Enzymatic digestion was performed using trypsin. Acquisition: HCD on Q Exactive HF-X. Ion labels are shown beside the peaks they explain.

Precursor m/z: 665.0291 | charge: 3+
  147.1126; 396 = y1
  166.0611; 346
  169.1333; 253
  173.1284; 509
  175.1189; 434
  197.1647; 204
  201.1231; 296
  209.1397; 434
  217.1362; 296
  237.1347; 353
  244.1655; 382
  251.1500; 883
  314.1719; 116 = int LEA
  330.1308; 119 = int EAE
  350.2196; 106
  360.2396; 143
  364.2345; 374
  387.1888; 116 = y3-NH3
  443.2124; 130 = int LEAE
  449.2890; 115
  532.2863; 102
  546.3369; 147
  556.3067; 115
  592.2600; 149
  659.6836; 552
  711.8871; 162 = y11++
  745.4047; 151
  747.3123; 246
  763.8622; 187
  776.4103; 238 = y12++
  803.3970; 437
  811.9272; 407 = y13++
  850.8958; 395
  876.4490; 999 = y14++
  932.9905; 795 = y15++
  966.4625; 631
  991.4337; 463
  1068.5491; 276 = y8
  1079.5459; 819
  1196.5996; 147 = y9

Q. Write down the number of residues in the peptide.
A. Residue count: 16.

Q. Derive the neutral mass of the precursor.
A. Computed: 1992.065 Da. Method: (m/z − 1.00728) × 3.

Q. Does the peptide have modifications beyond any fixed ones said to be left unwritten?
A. Negative.

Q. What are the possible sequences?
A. KLEAELLQIEERHQEK (prob. 0.99)

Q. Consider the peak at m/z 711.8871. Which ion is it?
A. Peak at m/z 711.8871, assigned y11++: the last 11 residues (LLQIEERHQEK), charge 2+.

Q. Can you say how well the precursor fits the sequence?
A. The deviation from the calculated m/z of 665.0286 is +0.7 ppm.

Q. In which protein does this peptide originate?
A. SWI/SNF-related matrix-associated actin-dependent regulator of chromatin subfamily E member 1 (Smarce1, O54941), residues 240 to 255.

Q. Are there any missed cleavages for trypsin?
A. Cleavage did not occur after K1 and R12; the total is 2.